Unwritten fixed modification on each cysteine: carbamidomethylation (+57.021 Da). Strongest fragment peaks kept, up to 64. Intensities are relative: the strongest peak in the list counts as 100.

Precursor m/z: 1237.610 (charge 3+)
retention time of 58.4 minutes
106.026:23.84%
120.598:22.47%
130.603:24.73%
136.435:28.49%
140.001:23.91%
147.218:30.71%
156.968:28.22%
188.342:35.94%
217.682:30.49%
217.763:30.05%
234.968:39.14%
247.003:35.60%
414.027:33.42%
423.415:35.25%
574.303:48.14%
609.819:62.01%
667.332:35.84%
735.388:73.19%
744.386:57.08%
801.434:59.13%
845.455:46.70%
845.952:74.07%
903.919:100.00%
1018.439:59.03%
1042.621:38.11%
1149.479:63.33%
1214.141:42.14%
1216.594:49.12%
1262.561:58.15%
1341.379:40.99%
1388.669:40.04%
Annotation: 1018.439 [y9], 1149.479 [y10], 1262.561 [y11], 903.919 [y16(2+)], 574.303 [b10(2+)], 609.819 [b11(2+)], 845.455 [b16(2+)], 744.386 [b14-H2O(2+)], 845.952 [b16(2+) iso1]
Top hit: LIHSM(+15.99)VAHLEAVTSLAVDPNGLYLMSGSHDCSIR at M+1
Probability: 45%
Competing matches: LIHSMVAH(+15.99)LEAVTSLAVDPNGLYLMSGSHDCSIR at M+1 (5%); LIH(+15.99)SMVAHLEAVTSLAVDPNGLYLMSGSHDCSIR at M+1 (5%)

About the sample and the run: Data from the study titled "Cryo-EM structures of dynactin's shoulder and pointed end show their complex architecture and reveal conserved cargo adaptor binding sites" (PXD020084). The origin of the sample is Homo sapiens. Sample conditions: run type: fraction series; material: purified dynactin complex from brain; treatment: BS3 crosslinking; dose: 1.5 mM BS3; time: 2 hours crosslinking at 4 °C; extract: strong cation exchange crosslink enrichment; fraction: SCX fractions 24-27. The proteins were cleaved with trypsin. MS/MS acquired on Orbitrap Fusion Lumos.